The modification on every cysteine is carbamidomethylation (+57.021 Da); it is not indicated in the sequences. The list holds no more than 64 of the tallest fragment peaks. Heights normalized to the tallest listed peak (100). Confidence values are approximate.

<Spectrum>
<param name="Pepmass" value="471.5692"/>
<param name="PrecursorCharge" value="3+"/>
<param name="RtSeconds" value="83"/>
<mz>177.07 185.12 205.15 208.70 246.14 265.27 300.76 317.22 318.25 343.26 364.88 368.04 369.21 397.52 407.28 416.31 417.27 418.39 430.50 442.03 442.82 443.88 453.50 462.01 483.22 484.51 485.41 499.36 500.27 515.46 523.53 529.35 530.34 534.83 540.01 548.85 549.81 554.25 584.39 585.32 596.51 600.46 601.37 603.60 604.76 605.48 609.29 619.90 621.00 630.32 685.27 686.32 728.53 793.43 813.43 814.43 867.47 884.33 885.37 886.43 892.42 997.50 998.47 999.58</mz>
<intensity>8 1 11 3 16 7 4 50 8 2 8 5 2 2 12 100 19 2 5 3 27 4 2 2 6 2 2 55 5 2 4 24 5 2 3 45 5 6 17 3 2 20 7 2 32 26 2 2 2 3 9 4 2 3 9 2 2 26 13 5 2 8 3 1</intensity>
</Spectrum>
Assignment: GFYDAMQALVAAR
Reliability: almost certain, 99%
PTMs: none | Theoretical neutral mass: 1411.6918 Da | Explained intensity: 85% | Cleavages seen: 11 of 12 | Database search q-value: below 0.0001 | Precursor neutral mass: 1411.686 Da | Order not shown by the fragments: G1-F2
Fragment ions: a2 at 177.07, b2 at 205.15, y4^2+ at 208.70, y2 at 246.14, y5^2+ at 265.27, y6^2+ at 300.76, y3 at 317.22, b6^2+ at 343.26, y7^2+ at 364.88, b7^2+ at 407.28, y4 at 416.31, y4 isotope at 417.27, y8^2+ at 430.50, b8^2+ at 442.82, b4 at 483.22, b9^2+ at 499.36, y10^2+ at 523.53, y5 at 529.35, y5 isotope at 530.34, b10^2+ at 548.85, b5 at 554.25, b11^2+ at 584.39, y6 at 600.46, y6 isotope at 601.37, y11^2+ at 604.76, b12^2+ at 619.90, b6 at 685.27, b6 isotope at 686.32, y7 at 728.53, b7 at 813.43, b7 isotope at 814.43, b8 at 884.33, b8 isotope at 885.37, b9 at 997.50, b9 isotope at 998.47

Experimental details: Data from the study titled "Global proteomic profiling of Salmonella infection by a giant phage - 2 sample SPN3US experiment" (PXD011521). Cleavage enzyme: trypsin. Instrument = LTQ Orbitrap Velos. Low-resolution MS/MS; allow 0.5 m/z on fragment masses.